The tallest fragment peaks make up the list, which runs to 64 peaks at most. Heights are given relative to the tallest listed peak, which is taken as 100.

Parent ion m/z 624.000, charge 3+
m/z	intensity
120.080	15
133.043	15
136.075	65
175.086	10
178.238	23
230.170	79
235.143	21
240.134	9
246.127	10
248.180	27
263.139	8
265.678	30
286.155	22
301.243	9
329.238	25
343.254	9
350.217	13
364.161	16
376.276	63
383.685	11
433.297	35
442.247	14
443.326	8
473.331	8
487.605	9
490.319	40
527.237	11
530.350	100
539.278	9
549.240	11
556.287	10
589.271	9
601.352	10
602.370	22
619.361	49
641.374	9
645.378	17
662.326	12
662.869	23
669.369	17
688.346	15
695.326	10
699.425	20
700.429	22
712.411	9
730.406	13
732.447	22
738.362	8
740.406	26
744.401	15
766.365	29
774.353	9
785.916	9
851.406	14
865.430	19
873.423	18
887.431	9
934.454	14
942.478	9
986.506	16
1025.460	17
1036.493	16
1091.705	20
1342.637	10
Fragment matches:
y1 376.276
y2 490.319
y3 619.361
y4 732.447
b5 527.237
b7 695.326
b8 766.365
b8^2 383.685
b9 865.430
b10 1025.460
y3-H2O 601.352
int(PAA) 240.134
imm F 120.080
imm C(cam) 133.043
cleaved tag 230.170
Suggested sequence: AFHGNPAAVC[Carbamidomethyl]LLENK[TMT6plex]
P(correct): 99%
PTMs: carbamidomethylation on C10 and a TMT 6/10/11-plex tag on K15 | Chemical formula: C80[13C]4H133N22[15N]O23S | Calculated monoisotopic mass: 1868.9770 Da | Explained intensity: 31% | Cleavages seen: 9 of 14 | Protein: Phenazine biosynthesis like protein domain containing (PBLD, A0ABI7ZBV2) | Position in protein: 15-29 | Organism: Felis catus | Precursor neutral mass: 1868.978 Da

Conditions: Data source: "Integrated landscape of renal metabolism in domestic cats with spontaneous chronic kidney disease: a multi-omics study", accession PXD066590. The material is from Felis catus. Sample details: material: kidney cortex. The proteins underwent trypsin digestion. The mass spectrometer was Orbitrap Fusion Lumos.